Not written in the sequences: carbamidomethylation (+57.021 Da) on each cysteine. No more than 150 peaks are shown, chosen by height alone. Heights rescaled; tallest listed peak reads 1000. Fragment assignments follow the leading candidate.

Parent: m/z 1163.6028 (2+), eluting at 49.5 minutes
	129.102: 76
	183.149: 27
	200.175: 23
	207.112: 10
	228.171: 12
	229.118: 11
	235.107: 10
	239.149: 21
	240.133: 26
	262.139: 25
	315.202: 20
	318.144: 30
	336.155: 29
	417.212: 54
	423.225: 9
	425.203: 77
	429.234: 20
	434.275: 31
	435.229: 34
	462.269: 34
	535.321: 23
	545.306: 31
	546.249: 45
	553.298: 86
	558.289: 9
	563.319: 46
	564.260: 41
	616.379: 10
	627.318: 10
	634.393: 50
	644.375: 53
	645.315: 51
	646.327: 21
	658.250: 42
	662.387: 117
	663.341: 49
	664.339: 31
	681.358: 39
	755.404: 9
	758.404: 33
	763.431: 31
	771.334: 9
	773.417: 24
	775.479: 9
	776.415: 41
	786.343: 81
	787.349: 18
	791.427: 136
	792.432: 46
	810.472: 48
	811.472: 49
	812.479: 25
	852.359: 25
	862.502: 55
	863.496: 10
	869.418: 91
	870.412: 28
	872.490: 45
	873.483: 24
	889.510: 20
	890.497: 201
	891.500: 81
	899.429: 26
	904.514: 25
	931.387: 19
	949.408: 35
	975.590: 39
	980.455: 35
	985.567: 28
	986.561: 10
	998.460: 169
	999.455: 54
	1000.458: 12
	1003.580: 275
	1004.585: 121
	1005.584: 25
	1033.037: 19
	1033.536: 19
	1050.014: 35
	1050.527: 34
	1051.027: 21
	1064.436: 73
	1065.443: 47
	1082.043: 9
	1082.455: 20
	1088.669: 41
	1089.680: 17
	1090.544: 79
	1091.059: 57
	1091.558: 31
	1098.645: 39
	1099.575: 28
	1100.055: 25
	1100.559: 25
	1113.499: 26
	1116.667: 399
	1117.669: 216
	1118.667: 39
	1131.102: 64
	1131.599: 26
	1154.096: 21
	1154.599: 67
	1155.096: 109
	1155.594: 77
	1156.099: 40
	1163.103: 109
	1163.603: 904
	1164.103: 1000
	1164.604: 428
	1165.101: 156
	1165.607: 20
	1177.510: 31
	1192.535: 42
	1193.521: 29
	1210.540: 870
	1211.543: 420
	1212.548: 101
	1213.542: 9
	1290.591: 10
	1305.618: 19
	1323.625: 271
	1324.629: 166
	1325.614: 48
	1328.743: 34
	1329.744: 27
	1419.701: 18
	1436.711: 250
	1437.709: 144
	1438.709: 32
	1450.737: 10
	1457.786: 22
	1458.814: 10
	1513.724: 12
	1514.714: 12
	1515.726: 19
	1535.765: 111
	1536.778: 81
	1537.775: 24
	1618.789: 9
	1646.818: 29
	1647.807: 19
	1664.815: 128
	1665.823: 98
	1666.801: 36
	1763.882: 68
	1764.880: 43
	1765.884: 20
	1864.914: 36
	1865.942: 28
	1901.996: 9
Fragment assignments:
1164.103 p++ M+1
1163.603 p++
1210.540 y10+
1164.604 p++ M+2
1211.543 y10+ M+1
1116.667 b10+
1003.580 b9+
1323.625 y11+
1436.711 y12+
1117.669 b10+ M+1
890.497 b8+
998.460 y8+
1324.629 y11+ M+1
1165.101 p++ M+3
1437.709 y12+ M+1
791.427 b7+
1664.815 y14+
1004.585 b9+ M+1
662.387 b6+
1535.765 y13+
1155.096 p-NH3++
1212.548 y10+ M+2
1665.823 y14+ M+1
869.418 y7+
553.298 y4+
891.500 b8+ M+1
1536.778 y13+ M+1
1090.544 b19++
425.203 y3+
1155.594 p-NH3++ M+1
129.102 y1-H2O+
1763.882 y15+
1154.599 p-H2O++
862.502 a8+
999.455 y8+ M+1
644.375 b6-H2O+
634.393 a6+
663.341 y5-H2O+
792.432 b7+ M+1
563.319 b5+
872.490 b8-H2O+
1764.880 y15+ M+1
658.250 internal PDEGMQ
1192.535 y10-H2O+
1088.669 a10+
1156.099 p-NH3++ M+2
681.358 y5+
1098.645 b10-H2O+
1118.667 b10+ M+2
975.590 a9+
1864.914 y16+
980.455 y8-H2O+
1050.014 y18++
1328.743 b12+
462.269 b4+
1438.709 y12+ M+2
664.339 y5-H2O+ M+1
545.306 b5-H2O+
763.431 a7+
434.275 a4+
318.144 internal SFT-H2O
336.155 internal SFT
1646.818 y14-H2O+
1193.521 y10-NH3+
985.567 b9-H2O+
1329.744 b12+ M+1
1005.584 b9+ M+2
262.139 y2+
773.417 b7-H2O+
1537.775 y13+ M+2
200.175 a2+
535.321 a5+
1457.786 b13+
315.202 b3+
429.234 internal TVEV
1765.884 y15+ M+2
1033.536 b18++ M+1
1305.618 y11-H2O+
1033.037 b18++
1089.680 a10+ M+1
228.171 b2+
1000.458 y8+ M+2
229.118 internal VE
207.112 internal SF-CO
235.107 internal SF
1901.996 b17+
1082.043 b19-NH3++
1213.542 y10+ M+3
Leading candidate: KVSFTVEVLLPDEGMQKYDK (prob. 0.99)
Share of listed intensity explained: 84%; Backbone bonds with an ion: 16 of 19; Protein match: SEC14-like protein 3 (SEC14L3, Q9UDX4); Protein's organism: Homo sapiens; Order not fixed by the main ion series: K1-V2, P11-D12, G14-M15

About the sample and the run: Biological source: Homo sapiens. Proteins were digested with trypsin. Peptide fragmentation: HCD.